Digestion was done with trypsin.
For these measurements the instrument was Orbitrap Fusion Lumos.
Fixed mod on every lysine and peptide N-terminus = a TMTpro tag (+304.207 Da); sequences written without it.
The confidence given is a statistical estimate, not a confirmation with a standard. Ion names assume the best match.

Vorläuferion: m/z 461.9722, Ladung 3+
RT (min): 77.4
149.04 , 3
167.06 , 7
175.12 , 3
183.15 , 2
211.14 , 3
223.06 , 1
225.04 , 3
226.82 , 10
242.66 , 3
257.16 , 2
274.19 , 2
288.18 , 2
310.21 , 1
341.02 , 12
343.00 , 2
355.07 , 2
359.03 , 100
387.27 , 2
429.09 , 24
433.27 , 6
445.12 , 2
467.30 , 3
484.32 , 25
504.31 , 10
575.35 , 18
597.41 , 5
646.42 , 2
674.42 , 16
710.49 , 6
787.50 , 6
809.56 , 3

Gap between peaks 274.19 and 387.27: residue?
Observed 113.08, residue mass 113.08, matched to leucine or isoleucine (L/I).

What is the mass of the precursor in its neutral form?
1382.895 Da, the result of (m/z minus 1.00728) times 3.

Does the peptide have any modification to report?
Negative.

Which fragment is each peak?
175.12 y1; 274.19 y2; 387.27 y3; 484.32 y4; 242.66 y4^2+; 597.41 y5; 710.49 y6; 809.56 y7; 433.27 b1; 504.31 b2; 575.35 b3; 674.42 b4; 787.50 b5; 257.16 y2-NH3; 467.30 y4-NH3; 646.42 a4; 310.21 internal PIV

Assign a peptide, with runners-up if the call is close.
QAAVLIPIVR (very strong)

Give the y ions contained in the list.
y1, y2, y3, y4, y5, y6 and y7.